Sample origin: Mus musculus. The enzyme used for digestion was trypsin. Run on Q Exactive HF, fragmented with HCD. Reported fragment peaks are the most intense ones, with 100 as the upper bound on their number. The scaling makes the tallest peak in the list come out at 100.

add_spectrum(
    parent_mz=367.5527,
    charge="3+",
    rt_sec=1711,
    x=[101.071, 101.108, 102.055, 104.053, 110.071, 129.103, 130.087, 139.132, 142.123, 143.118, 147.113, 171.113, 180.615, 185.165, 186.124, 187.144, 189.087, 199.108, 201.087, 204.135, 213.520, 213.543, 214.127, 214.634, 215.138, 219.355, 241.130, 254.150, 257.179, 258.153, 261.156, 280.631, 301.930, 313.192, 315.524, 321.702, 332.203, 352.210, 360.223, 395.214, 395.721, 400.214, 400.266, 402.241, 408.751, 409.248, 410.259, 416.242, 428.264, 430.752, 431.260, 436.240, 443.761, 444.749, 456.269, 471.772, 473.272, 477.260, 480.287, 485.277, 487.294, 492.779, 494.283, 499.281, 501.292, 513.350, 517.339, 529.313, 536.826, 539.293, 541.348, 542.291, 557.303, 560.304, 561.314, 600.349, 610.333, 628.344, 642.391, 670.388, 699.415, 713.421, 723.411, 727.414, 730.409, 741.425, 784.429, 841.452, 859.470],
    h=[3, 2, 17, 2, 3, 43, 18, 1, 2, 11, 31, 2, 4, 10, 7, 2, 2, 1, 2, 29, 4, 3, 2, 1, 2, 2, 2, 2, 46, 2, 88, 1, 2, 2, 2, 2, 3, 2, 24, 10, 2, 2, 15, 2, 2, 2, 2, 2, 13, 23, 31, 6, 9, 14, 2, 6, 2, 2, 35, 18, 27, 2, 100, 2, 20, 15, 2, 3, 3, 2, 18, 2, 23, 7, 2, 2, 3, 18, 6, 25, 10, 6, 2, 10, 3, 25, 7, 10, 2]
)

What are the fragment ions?
m/z 101.108: Imm-K
m/z 102.055: Imm-E
m/z 129.103: y1-H2O
m/z 130.087: y1-NH3
m/z 143.118: internal GI-CO
m/z 147.113: y1
m/z 171.113: internal GI
m/z 180.615: y4(2+)
m/z 186.124: b3(2+)
m/z 187.144: a2
m/z 201.087: internal EA
m/z 204.135: y2
m/z 214.634: b4(2+)
m/z 215.138: b2
m/z 261.156: y3
m/z 360.223: y4
m/z 400.266: a4
m/z 428.264: b4
m/z 431.260: y5
m/z 443.761: y9(2+)
m/z 485.277: y10-H2O(2+)
m/z 494.283: y10(2+)
m/z 513.350: a5
m/z 541.348: b5
m/z 542.291: y6-H2O
m/z 560.304: y6
m/z 642.391: a6
m/z 670.388: b6
m/z 723.411: b7-H2O
m/z 730.409: y8
m/z 741.425: b7

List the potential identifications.
ITRGIEAVGGK, probability 0.99

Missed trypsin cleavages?
missed=1; after R3.

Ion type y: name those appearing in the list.
y1, y2, y3, y4, y5, y6, y8, y9 and y10.